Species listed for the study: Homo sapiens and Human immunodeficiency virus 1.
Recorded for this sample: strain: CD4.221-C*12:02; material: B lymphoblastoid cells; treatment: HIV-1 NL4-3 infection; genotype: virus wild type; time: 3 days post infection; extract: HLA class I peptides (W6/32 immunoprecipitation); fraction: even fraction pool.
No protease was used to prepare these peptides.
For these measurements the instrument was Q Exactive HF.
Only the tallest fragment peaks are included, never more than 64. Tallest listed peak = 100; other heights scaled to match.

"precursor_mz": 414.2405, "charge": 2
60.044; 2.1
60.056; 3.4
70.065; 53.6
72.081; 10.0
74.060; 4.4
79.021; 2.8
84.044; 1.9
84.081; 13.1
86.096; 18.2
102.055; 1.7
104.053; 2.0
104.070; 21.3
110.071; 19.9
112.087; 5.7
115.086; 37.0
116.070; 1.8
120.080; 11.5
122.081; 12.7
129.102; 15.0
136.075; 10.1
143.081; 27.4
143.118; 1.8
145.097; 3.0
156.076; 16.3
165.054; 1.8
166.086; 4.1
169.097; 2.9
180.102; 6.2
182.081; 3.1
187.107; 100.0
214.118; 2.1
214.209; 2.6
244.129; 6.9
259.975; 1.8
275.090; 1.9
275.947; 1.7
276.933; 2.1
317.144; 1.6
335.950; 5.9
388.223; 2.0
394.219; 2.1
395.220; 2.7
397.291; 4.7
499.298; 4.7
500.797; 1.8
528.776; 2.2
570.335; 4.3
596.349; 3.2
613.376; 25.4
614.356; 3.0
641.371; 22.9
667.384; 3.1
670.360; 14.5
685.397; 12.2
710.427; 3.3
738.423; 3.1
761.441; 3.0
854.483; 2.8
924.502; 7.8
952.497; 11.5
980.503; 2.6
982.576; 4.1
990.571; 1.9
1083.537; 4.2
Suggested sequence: AAATRGLPA
Conf.: 90%
Mods: none
Chemical formula: C35H62N12O11
Error: +0.4 ppm
Share of listed intensity explained: 56%
Backbone bonds with an ion: 4 of 8
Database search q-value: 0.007
Precursor neutral mass: 826.466 Da
Order not fixed by the main ion series: T4-L7
Fragment annotation: 187.107: y2; 614.356: y6; 685.397: y7; 143.081: b2; 214.118: b3; 641.371: b7; 738.423: b8; 169.097: y2-H2O; 596.349: y6-H2O; 667.384: y7-H2O; 115.086: a2; 613.376: a7; 710.427: a8; 244.129: int AAT; 70.065: immonium P; 74.060: immonium T; 86.096: immonium L/I; 112.087: immonium R-NH3